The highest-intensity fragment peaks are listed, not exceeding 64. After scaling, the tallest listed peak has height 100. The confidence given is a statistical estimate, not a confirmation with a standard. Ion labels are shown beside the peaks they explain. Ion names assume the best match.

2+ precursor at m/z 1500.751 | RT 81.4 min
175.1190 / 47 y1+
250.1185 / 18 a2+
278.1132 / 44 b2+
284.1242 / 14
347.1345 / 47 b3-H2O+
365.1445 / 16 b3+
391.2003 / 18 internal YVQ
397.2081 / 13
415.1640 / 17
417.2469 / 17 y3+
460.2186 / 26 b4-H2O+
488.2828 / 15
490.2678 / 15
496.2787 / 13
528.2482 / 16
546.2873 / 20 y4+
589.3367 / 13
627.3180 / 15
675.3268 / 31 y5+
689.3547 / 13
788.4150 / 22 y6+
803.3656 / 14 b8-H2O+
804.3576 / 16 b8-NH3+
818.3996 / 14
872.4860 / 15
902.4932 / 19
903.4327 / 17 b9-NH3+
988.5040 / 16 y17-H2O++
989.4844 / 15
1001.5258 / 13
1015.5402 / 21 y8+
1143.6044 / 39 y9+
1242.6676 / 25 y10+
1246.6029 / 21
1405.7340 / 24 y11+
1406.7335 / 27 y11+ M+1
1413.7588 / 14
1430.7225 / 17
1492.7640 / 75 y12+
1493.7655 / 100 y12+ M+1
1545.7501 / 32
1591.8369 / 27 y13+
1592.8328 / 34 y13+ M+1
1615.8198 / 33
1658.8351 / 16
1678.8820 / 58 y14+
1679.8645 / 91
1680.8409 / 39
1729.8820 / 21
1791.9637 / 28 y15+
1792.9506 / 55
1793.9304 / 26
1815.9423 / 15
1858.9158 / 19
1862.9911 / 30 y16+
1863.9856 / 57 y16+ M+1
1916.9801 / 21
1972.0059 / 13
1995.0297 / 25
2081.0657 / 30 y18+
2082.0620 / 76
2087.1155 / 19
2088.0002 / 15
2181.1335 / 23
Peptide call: NYSIANSAVSMALSVSYVQNLIEELER
ID confidence: very high, 99%
PTMs: none
Molecular formula: C130H210N34O45S
Calculated mass: 2999.4910 Da
Share of listed intensity explained: 54%
Bonds covered: 17 of 26
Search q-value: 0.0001
Neutral mass: 2999.487 Da

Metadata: Sample details: organism: Metallosphaera javensis; material: whole cells; treatment: none (host monoculture). The peptides result from digestion with trypsin. Mass spectrometer Orbitrap Exploris 480, fragmentation HCD.